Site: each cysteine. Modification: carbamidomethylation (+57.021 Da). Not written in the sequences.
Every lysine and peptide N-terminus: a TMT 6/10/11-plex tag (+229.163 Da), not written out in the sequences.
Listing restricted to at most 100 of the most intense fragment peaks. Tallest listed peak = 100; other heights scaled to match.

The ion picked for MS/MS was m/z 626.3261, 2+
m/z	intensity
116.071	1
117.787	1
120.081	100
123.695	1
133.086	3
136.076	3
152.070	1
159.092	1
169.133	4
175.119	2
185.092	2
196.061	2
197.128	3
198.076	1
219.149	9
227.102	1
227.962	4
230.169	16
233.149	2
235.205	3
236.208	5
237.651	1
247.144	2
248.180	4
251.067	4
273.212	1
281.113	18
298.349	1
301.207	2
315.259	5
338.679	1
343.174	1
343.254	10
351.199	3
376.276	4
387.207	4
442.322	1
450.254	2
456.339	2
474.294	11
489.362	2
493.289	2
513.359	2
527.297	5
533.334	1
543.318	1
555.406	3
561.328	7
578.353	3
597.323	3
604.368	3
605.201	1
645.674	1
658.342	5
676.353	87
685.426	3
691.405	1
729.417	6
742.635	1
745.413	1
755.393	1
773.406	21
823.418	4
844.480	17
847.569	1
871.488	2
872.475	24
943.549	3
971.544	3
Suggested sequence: LMSDPVVFD (confidence 99%)
Modifications: only the fixed ones | Elemental formula: C54[13C]4H91N10[15N]O17S | Calculated monoisotopic mass: 1250.6420 Da | Error: -3.4 ppm | Explained intensity: 77% | Bonds covered: 7 of 8 | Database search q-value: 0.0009 | Order taken from the database: F8-D9
Peaks accounted for:
120.08 imm F
169.13 internal-PV-CO
197.13 internal-PV
219.15 internal-VF-CO
230.17 intact tag
247.14 internal-VF
281.11 y2
315.26 a1
343.25 b1
474.29 b2
533.33 a3
543.32 b3-H2O
561.33 b3
658.34 b4-H2O
676.35 b4
745.41 a5
755.39 b5-H2O
773.41 b5
844.48 a6
872.48 b6
943.55 a7
971.54 b7

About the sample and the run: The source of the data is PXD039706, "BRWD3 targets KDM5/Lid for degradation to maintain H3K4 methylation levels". This one is from Drosophila melanogaster. Experimental condition: material: embryos; time: 18-24 h after egg laying; extract: anti-HA immunoprecipitation; mixed conditions: BRWD3-HA IP and Oregon-R control IP, 3 replicates each. The digest was prepared with trypsin. For these measurements the instrument was Orbitrap Fusion and fragmentation was done by HCD.